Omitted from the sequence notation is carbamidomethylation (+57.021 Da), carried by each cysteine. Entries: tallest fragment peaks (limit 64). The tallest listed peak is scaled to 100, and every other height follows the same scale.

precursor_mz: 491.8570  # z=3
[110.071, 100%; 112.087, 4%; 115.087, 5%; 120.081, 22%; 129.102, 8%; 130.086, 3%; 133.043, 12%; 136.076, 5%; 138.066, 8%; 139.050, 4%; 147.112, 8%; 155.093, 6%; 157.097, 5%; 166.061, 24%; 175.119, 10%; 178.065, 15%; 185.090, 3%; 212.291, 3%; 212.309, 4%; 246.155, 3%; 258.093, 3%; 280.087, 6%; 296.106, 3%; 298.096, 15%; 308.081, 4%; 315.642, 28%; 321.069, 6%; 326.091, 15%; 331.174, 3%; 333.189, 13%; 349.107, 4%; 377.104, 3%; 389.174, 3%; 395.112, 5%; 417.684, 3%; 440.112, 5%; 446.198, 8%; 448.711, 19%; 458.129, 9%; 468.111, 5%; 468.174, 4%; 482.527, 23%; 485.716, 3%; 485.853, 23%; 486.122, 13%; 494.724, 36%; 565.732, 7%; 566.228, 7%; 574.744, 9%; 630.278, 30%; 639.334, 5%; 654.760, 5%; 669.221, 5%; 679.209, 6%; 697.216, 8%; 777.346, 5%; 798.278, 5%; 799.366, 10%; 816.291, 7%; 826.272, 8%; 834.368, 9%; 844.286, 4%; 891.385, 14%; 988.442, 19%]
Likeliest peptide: (+27.99)-HCCPGGFHCSAR
Est. probability: 0.90
Formula: C58H84N22O18S3; Calculated monoisotopic mass: 1472.5496 Da; Mass error: -0.3 ppm; From protein: Progranulin (Grn, P28798); Residues: 553-564
Identified fragments: immonium H (110.071), immonium R-NH3 (112.087), immonium F (120.081), immonium C(cam) (133.043), a1 (138.066), b1 (166.061), y1 (175.119), y2 (246.155), CP internal (258.093), a2 (298.096), b2-H2O (308.081), y5^2 (315.642), CC internal (321.069), b2 (326.091), y3 (333.189), y6^2 (389.174), y7^2 (417.684), y8^2 (446.198), a3 (458.129), b3-H2O (468.111), y9-H2O^2 (485.716), p-H2O^3 (485.853), b3 (486.122), y9^2 (494.724), y10-H2O^2 (565.732), y10-NH3^2 (566.228), y10^2 (574.744), y5 (630.278), y11^2 (654.760), a6 (669.221), b6-H2O (679.209), b6 (697.216), y6 (777.346), a7 (816.291), b7-H2O (826.272), y7 (834.368), b7 (844.286), y8 (891.385), y9 (988.442)

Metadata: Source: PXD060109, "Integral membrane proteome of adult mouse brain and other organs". Source species: Mus musculus. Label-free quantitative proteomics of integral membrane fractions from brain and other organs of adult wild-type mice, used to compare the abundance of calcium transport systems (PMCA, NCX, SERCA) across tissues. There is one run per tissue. Sample conditions: genotype: wild type; material: spleen; extract: integral membrane fraction (carbonate-extracted); time: adult. Protease for the digest: trypsin.